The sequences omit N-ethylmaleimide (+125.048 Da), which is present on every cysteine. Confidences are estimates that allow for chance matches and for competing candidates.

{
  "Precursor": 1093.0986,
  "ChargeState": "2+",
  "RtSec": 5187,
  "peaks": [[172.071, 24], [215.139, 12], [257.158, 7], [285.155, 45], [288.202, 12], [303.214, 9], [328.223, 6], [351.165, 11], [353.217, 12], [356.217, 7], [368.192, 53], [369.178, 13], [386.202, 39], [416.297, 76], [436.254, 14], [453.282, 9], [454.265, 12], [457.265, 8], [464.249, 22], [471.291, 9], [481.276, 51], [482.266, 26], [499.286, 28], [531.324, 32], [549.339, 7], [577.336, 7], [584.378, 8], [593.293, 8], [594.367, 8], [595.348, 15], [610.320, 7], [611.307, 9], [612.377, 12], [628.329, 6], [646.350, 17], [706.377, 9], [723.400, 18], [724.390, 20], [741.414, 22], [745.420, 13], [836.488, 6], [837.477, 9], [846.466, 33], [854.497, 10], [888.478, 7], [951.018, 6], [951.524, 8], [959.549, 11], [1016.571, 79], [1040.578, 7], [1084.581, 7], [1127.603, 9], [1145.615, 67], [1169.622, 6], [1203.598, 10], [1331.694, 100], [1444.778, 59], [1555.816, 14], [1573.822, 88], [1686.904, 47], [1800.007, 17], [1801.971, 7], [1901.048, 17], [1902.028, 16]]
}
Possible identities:
- NGLTLIELWEGLTVDDIRK | 99%
Modified residues: none; Chemical formula: C98H161N25O31; Calculated monoisotopic mass: 2184.1790 Da; Precursor error: +1.7 ppm; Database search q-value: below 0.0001; Species: Rattus norvegicus
Peak identities: 172.071 b2; 215.139 int(LT); 257.158 a3; 285.155 b3; 303.214 y2; 328.223 int(LTL); 356.217 int(LIE); 368.192 b4-H2O; 369.178 b4-NH3; 386.202 b4; 416.297 y3; 457.265 int(TLIE); 471.291 a5; 481.276 b5-H2O; 499.286 b5; 531.324 y4; 595.348 b6-NH3; 646.350 y5; 723.400 b7-H2O; 724.390 b7-NH3; 741.414 b7; 745.420 y6; 836.488 b8-H2O; 837.477 b8-NH3; 846.466 y7; 854.497 b8; 951.018 y16++; 951.524 y16++ isotope; 959.549 y8; 1016.571 y9; 1040.578 b9; 1084.581 p-NH3++; 1127.603 y10-H2O; 1145.615 y10; 1169.622 b10; 1331.694 y11; 1444.778 y12; 1555.816 y13-H2O; 1573.822 y13; 1686.904 y14; 1901.048 y16

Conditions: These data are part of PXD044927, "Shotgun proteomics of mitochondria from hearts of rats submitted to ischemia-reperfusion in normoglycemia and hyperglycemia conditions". Sample organism: Rattus norvegicus. Recorded for this sample: material: cardiac mitochondria; treatment: ex vivo ischemia-reperfusion; medium: hyperglycemic Krebs-Henseleit buffer. Protease: trypsin. The instrument in this experiment was Q Exactive HF.